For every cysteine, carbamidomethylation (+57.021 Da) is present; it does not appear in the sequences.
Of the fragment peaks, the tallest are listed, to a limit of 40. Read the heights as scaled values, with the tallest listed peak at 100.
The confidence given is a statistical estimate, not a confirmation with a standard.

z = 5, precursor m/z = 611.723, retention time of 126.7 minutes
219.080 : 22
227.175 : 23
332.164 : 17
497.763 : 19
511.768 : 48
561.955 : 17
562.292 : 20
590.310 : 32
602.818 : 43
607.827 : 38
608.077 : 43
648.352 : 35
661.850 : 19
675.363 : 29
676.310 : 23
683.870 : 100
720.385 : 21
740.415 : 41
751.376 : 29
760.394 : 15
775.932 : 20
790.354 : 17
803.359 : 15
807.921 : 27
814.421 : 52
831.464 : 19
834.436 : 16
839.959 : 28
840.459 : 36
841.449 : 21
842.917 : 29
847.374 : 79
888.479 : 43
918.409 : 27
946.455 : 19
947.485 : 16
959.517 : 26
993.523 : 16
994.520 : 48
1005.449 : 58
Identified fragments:
648.352  b12++
675.363  b13-NH3++
676.310  y6
683.870  b13++
740.415  b14++
775.932  b15++
790.354  y7
839.959  b16++
840.459  b16++ isotope
847.374  y8
918.409  y9
959.517  b19-H2O++
1005.449  y10
Sequence: IKEQAKPIADSNAIAQVGTISAGNDEEVGK picked at isotope +1
Confidence: 90%
Chemical formula: C129H217N37O48
Matched intensity: 42%
Backbone bonds with an ion: 10 of 29
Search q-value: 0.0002
Residues whose order the peaks leave open: I1-N12, V17-I20, D25-K30

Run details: Experimental condition: organism: Synechococcus; treatment: cyanophage infection. Proteins were proteolysed with trypsin. Data were collected with HCD fragmentation on Q Exactive.